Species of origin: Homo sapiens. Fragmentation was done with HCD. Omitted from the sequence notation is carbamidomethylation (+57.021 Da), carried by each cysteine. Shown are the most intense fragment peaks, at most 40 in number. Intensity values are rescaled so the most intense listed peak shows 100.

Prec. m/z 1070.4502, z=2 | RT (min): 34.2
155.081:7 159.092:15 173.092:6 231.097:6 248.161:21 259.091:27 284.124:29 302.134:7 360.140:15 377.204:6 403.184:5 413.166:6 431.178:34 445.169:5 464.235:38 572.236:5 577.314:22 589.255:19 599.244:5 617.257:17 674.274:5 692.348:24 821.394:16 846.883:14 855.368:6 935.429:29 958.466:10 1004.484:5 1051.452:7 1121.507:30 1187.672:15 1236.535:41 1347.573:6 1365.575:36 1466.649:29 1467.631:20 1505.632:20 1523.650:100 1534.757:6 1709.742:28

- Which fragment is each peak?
  m/z 248.161: y2 +TK
m/z 377.204: y3 +E
m/z 464.235: y4 +S
m/z 577.314: y5 +L
m/z 692.348: y6 +D
m/z 821.394: y7 +E
m/z 935.429: y8 +N
m/z 1121.507: y9 +W
m/z 1236.535: y10 +D
m/z 1365.575: y11 +E
m/z 1523.650: y13 +GT
m/z 1709.742: y14 +W
m/z 855.368: y14^2
m/z 173.092: b2 +AT
m/z 302.134: b3 +E
m/z 431.178: b4 +E
m/z 617.257: b5 +W
m/z 674.274: b6 +G
m/z 1347.573: y11-H2O
m/z 1505.632: y13-H2O
m/z 155.081: b2-H2O
m/z 284.124: b3-H2O
m/z 413.166: b4-H2O
m/z 599.244: b5-H2O
m/z 403.184: a4
m/z 231.097: internal TE
m/z 259.091: internal EE
m/z 360.140: internal TEE
m/z 445.169: internal EEW
m/z 159.092: immonium W

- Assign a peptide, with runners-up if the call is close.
  ATEEWGTEDWNEDLSETK
Match confidence: very high, 99%